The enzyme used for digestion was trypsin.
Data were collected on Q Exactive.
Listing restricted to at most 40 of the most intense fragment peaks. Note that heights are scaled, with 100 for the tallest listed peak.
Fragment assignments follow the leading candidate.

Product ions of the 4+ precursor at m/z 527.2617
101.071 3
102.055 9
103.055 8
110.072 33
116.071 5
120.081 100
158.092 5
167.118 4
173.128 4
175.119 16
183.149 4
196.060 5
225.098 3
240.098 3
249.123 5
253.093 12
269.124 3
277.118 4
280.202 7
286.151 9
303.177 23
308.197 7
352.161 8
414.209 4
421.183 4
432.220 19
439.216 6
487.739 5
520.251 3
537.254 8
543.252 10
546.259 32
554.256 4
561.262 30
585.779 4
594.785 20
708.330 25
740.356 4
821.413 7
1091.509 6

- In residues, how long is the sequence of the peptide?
  Residue count: 18.

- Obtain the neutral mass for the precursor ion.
  2105.018 Da. Working: subtract the proton mass 1.00728 from the m/z, then multiply by 4.

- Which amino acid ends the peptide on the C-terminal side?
  Arginine (R)

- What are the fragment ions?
  101.07: immonium Q, 102.06: immonium E, 110.07: immonium H, 120.08: immonium F, 158.09: y(1)-NH3, 175.12: y(1), 225.10: internal HS, 249.12: internal FE-CO, 253.09: internal DH, 277.12: internal FE, 286.15: y(2)-NH3, 303.18: y(2), 308.20: internal PPL, 352.16: b(3), 414.21: y(3)-H2O, 421.18: b(4)-H2O, 432.22: y(3), 520.25: b(5)-H2O, 537.25: b(10)-H2O++, 543.25: y(4)-H2O, 546.26: b(10)++, 561.26: y(4), 585.78: b(11)-H2O++, 594.79: b(11)++, 708.33: y(5), 821.41: y(6), 1091.51: b(10)

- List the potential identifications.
  VDHSVTSLHDPPLFEEQR 99%

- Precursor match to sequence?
  m/z calculated: 527.2617. Resulting error: 0.0 ppm.